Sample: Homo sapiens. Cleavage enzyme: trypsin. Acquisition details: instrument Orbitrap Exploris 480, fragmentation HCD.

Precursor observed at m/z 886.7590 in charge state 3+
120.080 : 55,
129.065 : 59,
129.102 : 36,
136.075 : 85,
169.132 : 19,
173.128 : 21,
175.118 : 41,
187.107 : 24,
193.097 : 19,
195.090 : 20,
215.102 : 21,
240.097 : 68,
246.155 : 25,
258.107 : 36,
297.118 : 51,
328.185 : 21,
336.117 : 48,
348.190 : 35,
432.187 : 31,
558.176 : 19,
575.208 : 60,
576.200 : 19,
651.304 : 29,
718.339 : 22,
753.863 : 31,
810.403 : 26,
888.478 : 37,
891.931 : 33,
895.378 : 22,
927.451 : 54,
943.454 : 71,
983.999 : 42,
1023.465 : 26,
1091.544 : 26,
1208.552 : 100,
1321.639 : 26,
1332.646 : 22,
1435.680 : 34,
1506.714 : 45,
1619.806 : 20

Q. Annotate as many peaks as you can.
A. 175.118 y1 | 246.155 y2 | 651.304 y5 | 895.378 y7 | 1023.465 y8 | 1208.552 y10 | 1321.639 y11 | 1435.680 y12 | 718.339 y12^2 | 1506.714 y13 | 753.863 y13^2 | 1619.806 y14 | 810.403 y14^2 | 891.931 y15^2 | 927.451 y16^2 | 983.999 y17^2 | 258.107 b2 | 240.097 b2-H2O | 297.118 b3-H2O | 575.208 b5-H2O | 576.200 b5-NH3 | 187.107 DV-CO internal | 215.102 DV internal | 328.185 DVI internal | 336.117 GYD internal | 348.190 IAY internal | 120.080 imm F | 136.075 imm Y

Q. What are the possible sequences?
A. EQGYDVIAYLANIGQKEDFEEAR
Certainty: secure, 99%

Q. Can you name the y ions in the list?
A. y1, y2, y5, y7, y8, y10, y11, y12, y13, y14, y15, y16 and y17.

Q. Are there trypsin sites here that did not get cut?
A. Yes, 1; the enzyme did not cut after K16.

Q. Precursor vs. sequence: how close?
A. The calculated m/z comes out at 886.7609, for an error of -2.2 ppm.

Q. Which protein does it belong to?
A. Argininosuccinate synthase (ASS1, P00966), residues 26 to 48.